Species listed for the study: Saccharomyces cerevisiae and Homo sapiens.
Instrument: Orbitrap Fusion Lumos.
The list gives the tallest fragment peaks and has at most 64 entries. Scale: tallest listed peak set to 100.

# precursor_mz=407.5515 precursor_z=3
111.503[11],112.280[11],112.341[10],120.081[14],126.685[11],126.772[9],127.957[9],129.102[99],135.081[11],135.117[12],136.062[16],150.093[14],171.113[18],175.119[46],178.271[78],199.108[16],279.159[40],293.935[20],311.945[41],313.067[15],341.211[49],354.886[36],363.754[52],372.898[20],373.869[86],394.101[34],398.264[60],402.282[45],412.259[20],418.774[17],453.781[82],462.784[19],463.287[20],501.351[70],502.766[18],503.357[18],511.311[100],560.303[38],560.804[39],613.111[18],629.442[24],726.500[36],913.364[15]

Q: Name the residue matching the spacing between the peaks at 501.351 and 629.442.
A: The spacing of 128.091 matches lysine (K), whose residue mass is 128.095.

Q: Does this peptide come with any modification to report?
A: Yes (phosphorylation on S4).

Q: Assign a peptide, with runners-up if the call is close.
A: TPES(ph)PKVVKR
Probability: 99%

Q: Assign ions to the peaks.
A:
- a2, 171.113
- y1, 175.119
- b2, 199.108
- y6(2+), 363.754
- y9(3+), 373.869
- int. PES(ph), 394.101
- y7-H3PO4(2+), 398.264
- y3, 402.282
- y8-H3PO4(2+), 462.784
- y8-H3PO4(2+) M+1, 463.287
- y4, 501.351
- y8-H2O(2+), 502.766
- y9-H3PO4(2+), 511.311
- y9(2+), 560.303
- y9(2+) M+1, 560.804
- y5, 629.442
- y6, 726.500